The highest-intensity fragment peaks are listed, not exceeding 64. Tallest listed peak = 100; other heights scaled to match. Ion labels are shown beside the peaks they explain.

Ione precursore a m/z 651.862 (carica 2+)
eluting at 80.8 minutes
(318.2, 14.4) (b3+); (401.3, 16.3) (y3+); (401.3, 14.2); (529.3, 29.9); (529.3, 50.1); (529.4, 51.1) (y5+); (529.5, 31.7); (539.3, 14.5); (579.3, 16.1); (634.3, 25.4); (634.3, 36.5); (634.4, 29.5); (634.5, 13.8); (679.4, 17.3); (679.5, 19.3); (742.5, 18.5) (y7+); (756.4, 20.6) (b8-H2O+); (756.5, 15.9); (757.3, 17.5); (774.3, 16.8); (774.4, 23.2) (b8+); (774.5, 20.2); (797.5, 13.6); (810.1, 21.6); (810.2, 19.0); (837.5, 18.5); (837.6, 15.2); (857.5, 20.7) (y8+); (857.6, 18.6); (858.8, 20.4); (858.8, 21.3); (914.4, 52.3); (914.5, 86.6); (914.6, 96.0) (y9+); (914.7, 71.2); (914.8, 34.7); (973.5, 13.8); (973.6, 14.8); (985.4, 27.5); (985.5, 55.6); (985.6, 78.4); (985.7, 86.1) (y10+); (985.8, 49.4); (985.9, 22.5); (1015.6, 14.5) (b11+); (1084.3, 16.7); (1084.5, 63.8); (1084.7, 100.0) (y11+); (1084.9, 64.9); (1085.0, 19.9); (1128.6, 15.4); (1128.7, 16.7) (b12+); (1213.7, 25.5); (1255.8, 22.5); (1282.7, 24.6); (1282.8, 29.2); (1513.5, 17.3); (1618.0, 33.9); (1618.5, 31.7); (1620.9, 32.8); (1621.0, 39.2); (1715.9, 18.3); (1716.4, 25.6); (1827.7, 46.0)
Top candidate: FAVAGDNVGALLR [99%]
Formula: C58H95N17O17; Matched intensity: 24%; Termini: one end was not made by the enzyme; Stretches of unproven order: F1-A2, N7-V8, G9-A10

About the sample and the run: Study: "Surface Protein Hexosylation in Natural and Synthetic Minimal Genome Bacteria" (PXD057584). The study covers Mycoplasmoides genitalium G37 and Mycoplasma mycoides subsp. capri str. GM12. Sample conditions: strain: JCVI-Syn3A; material: membrane-enriched cell fraction; genotype: synthetic minimal genome; medium: SP4 medium with 3 mg/mL maltose; time: stationary phase; extract: trypsin/Lys-C digest, C18 cleanup. Digestion of the proteins employed trypsin. Instrument for these spectra: LTQ Orbitrap Velos Pro. The fragment scans are low resolution (about ±0.5 m/z).